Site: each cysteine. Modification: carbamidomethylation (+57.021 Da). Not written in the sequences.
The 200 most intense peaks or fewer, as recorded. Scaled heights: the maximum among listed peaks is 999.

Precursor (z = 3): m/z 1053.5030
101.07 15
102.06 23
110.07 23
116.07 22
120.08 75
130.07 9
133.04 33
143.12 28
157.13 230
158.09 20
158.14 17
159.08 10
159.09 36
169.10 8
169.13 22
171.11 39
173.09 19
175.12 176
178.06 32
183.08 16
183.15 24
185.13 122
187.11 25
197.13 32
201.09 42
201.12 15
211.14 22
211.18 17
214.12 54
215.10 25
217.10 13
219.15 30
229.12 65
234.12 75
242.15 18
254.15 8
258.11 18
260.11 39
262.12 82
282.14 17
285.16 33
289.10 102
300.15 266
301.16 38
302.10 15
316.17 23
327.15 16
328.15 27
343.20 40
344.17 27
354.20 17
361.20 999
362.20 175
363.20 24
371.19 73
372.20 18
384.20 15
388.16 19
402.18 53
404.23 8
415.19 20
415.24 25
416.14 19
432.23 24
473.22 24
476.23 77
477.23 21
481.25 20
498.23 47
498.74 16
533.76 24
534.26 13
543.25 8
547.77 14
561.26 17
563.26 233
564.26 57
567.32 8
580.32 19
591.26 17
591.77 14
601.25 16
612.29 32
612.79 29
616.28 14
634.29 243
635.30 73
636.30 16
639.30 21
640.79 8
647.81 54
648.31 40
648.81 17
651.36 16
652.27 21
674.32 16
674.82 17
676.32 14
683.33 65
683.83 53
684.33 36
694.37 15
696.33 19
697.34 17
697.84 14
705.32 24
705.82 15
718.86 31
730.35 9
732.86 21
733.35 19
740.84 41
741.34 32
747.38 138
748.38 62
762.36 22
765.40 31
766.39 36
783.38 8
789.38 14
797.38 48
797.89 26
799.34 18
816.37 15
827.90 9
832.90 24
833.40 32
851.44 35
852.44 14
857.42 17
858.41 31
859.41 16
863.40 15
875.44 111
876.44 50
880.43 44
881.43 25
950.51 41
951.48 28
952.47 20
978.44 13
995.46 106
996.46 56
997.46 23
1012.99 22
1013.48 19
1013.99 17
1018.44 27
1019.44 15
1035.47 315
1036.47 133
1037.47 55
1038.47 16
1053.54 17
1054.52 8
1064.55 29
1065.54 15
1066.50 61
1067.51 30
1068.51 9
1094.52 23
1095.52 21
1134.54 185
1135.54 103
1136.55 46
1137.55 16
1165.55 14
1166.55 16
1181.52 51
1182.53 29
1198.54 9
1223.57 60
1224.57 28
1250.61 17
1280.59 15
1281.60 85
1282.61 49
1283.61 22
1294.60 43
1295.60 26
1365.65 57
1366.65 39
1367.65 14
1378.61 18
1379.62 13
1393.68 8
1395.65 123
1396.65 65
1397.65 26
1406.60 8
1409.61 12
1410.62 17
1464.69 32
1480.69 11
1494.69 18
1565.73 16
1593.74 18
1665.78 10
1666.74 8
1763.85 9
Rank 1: AIDAPVFHVNADDVEAVNFVCQLASDWR
Probability correct: 0.99
Elemental formula: C140H208N38O44S
Precursor error: -1.8 ppm
Matched intensity: 76%
Bonds covered: 23 of 27
Protein match: 2-oxoglutarate dehydrogenase, mitochondrial (tca-7, Q7SC30)
Location: 633-660
Measured neutral mass: 3157.487 Da
Peak annotations:
175.12: y1
361.20: y2
476.23: y3
563.26: y4
634.29: y5
747.38: y6
875.44: y7
1035.47: y8
1134.54: y9
1281.60: y10
1395.65: y11
783.38: y13++
185.13: b2
300.15: b3
371.19: b4
567.32: b6
851.44: b8
950.51: b9
1064.55: b10
1250.61: b12
1365.65: b13
683.33: b13++
732.86: b14++
1593.74: b15
797.38: b15++
832.90: b16++
1763.85: b17
1012.99: b19++
158.09: y1-NH3
344.17: y2-NH3
616.28: y5-H2O
730.35: y6-NH3
857.42: y7-H2O
858.41: y7-NH3
1018.44: y8-NH3
1378.61: y11-NH3
282.14: b3-H2O
674.32: b13-H2O++
674.82: b13-NH3++
157.13: a2
343.20: a4
143.12: int. AV-CO
159.08: int. AS
169.10: int. AP
169.13: int. PV-CO
171.11: int. AV
173.09: int. EA-CO
183.08: int. EA-H2O
187.11: int. DV-CO
197.13: int. PV
201.09: int. EA
201.12: int. ID-CO
214.12: int. VN
215.10: int. DV
229.12: int. ID
234.12: int. NF-CO
242.15: int. QL
260.11: int. VC
262.12: int. NF
289.10: int. CQ
302.10: int. ADD
384.20: int. VFH
388.16: int. VCQ
402.18: int. CQL
416.14: int. NADD
432.23: int. AVNF
481.25: int. PVFH
580.32: int. PVFHV
694.37: int. PVFHVN
101.07: immonium Q
102.06: immonium E
110.07: immonium H
120.08: immonium F
133.04: immonium C(cam)
159.09: immonium W
158.14: a2 isotope
301.16: b3 isotope
362.20: y2 isotope
363.20: y2 2nd isotope
372.20: b4 isotope
477.23: y3 isotope
564.26: y4 isotope
635.30: y5 isotope
636.30: y5 2nd isotope
683.83: b13++ isotope
684.33: b13++ 2nd isotope
733.35: b14++ isotope
748.38: y6 isotope
797.89: b15++ isotope
833.40: b16++ isotope
852.44: b8 isotope
859.41: y7-NH3 isotope
876.44: y7 isotope
1013.48: b19++ isotope
1013.99: b19++ 2nd isotope
1019.44: y8-NH3 isotope
1036.47: y8 isotope
1037.47: y8 2nd isotope
1038.47: y8 3rd isotope
1135.54: y9 isotope
1136.55: y9 2nd isotope
1137.55: y9 3rd isotope
1282.61: y10 isotope
1283.61: y10 2nd isotope
1366.65: b13 isotope
1367.65: b13 2nd isotope
1379.62: y11-NH3 isotope
1396.65: y11 isotope
1397.65: y11 2nd isotope

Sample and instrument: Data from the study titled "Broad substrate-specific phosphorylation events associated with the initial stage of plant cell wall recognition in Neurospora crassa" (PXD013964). organism=Neurospora crassa. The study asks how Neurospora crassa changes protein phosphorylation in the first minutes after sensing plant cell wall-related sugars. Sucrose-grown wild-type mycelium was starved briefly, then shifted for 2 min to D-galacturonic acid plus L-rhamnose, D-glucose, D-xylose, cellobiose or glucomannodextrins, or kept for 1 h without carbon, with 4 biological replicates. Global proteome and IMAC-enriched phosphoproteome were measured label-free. Protein digestion was performed with trypsin. Instrument of acquisition: Q Exactive.